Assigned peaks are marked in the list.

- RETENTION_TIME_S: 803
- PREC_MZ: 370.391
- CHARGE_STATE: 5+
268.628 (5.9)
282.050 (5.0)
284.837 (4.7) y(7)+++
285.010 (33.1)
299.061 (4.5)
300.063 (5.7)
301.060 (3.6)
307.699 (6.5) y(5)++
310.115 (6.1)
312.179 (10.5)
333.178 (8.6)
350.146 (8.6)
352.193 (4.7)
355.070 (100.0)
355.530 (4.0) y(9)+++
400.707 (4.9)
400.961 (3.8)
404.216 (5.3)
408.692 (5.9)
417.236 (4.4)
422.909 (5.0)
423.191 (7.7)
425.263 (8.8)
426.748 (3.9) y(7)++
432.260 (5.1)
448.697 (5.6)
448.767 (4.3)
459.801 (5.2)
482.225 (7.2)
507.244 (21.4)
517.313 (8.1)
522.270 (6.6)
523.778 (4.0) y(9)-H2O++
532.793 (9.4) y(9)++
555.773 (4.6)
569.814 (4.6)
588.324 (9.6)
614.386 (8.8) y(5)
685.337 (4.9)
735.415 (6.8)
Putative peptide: FTPDHVSPDTHPELKK
Chance of being right: 0.60
Alternative assignments: n/a
Measured neutral mass: 1846.919 Da

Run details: Taxon: Myxococcus xanthus DK 1622. Sample details: strain: DK1622 background; material: cells. The proteins underwent trypsin digestion. Peptides were fragmented with HCD and the spectra were recorded on Orbitrap Exploris 480.